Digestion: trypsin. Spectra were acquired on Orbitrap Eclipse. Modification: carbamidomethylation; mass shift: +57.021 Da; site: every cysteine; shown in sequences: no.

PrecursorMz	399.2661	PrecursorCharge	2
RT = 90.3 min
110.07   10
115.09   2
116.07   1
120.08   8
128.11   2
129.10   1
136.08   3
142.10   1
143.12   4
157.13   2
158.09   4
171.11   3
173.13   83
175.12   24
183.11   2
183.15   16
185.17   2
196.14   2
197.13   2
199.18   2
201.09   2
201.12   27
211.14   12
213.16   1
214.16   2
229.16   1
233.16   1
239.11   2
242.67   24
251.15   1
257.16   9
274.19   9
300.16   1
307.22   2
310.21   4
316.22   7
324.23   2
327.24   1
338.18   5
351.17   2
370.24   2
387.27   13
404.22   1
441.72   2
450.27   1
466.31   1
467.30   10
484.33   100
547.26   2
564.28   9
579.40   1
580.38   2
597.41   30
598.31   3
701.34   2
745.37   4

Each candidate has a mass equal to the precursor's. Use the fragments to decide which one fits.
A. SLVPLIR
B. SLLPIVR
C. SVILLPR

Answer: B
The counts of b and y ions that match are 3 for A, 7 for B and 1 for C.

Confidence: very strong
Ion assignments: 158.09 y1-NH3 | 173.13 a2 | 175.12 y1 | 183.11 b2-H2O | 183.15 internal-LP-CO | 185.17 internal-IV-CO | 201.12 b2 | 211.14 internal-LP | 213.16 internal-IV | 242.67 y4^2+ | 257.16 y2-NH3 | 274.19 y2 | 310.21 internal-PIV | 324.23 internal-LLP | 370.24 y3-NH3 | 387.27 y3 | 466.31 y4-H2O | 467.30 y4-NH3 | 484.33 y4 | 580.38 y5-NH3 | 597.41 y5